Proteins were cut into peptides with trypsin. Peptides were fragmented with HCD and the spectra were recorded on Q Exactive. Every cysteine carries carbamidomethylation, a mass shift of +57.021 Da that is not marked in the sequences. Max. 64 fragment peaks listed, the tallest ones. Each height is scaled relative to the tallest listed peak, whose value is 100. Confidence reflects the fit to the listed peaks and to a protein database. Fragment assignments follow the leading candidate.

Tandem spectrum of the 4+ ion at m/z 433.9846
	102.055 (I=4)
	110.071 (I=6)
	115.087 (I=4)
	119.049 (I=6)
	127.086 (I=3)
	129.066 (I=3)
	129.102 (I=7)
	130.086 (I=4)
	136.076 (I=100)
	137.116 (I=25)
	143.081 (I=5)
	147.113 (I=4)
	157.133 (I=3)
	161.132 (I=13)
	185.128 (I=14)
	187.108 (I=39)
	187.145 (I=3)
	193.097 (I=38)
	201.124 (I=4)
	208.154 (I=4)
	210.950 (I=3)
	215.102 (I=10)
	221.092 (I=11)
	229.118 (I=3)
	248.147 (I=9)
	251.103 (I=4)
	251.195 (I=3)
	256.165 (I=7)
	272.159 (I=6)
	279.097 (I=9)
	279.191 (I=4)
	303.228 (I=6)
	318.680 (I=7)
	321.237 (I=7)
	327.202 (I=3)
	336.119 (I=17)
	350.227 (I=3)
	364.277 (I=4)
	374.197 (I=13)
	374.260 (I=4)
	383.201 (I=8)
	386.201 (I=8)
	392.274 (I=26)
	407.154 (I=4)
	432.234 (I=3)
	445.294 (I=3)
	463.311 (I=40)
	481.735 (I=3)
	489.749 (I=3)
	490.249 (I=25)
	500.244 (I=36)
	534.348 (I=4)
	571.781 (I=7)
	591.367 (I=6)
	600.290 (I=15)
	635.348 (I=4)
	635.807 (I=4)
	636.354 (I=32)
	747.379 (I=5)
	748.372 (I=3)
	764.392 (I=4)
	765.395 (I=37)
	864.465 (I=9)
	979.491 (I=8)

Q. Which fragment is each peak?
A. 185.13 (y1+), 272.16 (y2+), 386.20 (y3+), 500.24 (y4+), 636.35 (y5+), 318.68 (y5++), 765.40 (y6+), 383.20 (y6++), 864.47 (y7+), 979.49 (y8+), 490.25 (y8++), 571.78 (y9++), 600.29 (y10++), 635.81 (y11++), 208.15 (b2+), 321.24 (b3+), 392.27 (b4+), 463.31 (b5+), 534.35 (b6+), 591.37 (b7+), 747.38 (y6-H2O+), 748.37 (y6-NH3+), 374.20 (y6-H2O++), 481.74 (y8-NH3++), 303.23 (b3-H2O+), 374.26 (b4-H2O+), 364.28 (a4+), 115.09 (internal-AA-CO), 129.07 (internal-AG), 143.08 (internal-AA), 187.11 (internal-DV-CO), 193.10 (internal-GY-CO), 201.12 (internal-VE-CO), 215.10 (internal-DV), 221.09 (internal-GY), 229.12 (internal-VE), 251.10 (internal-YD-CO), 256.17 (internal-ALA), 279.10 (internal-YD), 327.20 (internal-ALAA), 336.12 (internal-GYD), 407.15 (internal-AGYD), 102.06 (imm. E), 136.08 (imm. Y)

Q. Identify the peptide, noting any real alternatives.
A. K[+8.0142]ALAAAGYDVEK[+8.0142]NNSR[+10.0083]
Confidence in the match: 0.99

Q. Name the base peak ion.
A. That peak, m/z 136.076, is imm. Y: the immonium ion of tyrosine.

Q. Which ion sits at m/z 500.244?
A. It is y4+ at m/z 500.244: the last 4 residues (NNSR), charge 1+.

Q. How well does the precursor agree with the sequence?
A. The computed m/z is 433.9851; the error is therefore -1.2 ppm.

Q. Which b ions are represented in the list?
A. b2, b3, b4, b5, b6 and b7.